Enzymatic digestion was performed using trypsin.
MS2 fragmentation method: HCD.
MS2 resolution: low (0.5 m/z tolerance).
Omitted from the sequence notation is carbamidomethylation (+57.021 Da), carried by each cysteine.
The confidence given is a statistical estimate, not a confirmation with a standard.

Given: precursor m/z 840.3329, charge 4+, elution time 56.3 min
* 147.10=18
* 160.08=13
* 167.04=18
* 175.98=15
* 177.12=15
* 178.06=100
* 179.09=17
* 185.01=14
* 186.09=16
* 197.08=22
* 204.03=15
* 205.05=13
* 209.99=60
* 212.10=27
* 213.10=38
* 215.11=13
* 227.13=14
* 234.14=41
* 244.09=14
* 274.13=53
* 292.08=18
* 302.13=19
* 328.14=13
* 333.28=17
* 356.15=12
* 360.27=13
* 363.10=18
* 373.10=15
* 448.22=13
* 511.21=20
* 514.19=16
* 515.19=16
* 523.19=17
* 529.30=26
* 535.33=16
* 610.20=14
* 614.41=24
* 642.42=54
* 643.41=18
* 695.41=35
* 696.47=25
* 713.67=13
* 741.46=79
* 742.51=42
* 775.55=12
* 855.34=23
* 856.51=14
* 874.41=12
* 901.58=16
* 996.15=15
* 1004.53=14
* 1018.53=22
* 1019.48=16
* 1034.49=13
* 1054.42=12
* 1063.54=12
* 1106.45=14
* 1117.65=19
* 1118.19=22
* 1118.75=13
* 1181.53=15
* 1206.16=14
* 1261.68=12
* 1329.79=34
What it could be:
  KVDADLVCPDFCCGHCYNQ(deam)YCCSDVSK 0.50
  KVDADLVCPDFCCGHCYN(deam)QYCCSDVSK 0.35
  KVDADLVCPDFCCGHCYNQYCCSDVSK with an M+1 precursor 0.10
Precursor neutral mass: 3357.302 Da
Interpreted peaks (top candidate): 147.10: y1, 234.14: y2, 333.28: y3, 448.22: y4, 511.21: b5-H2O, 529.30: b5, 535.33: y5, 614.41: a6, 642.42: b6, 643.41: b6+i, 695.41: y6, 741.46: b7, 742.51: b7+i, 855.34: y7, 856.51: y7+i, 901.58: b8, 1018.53: y8, 1019.48: y8+i, 1106.45: b18^2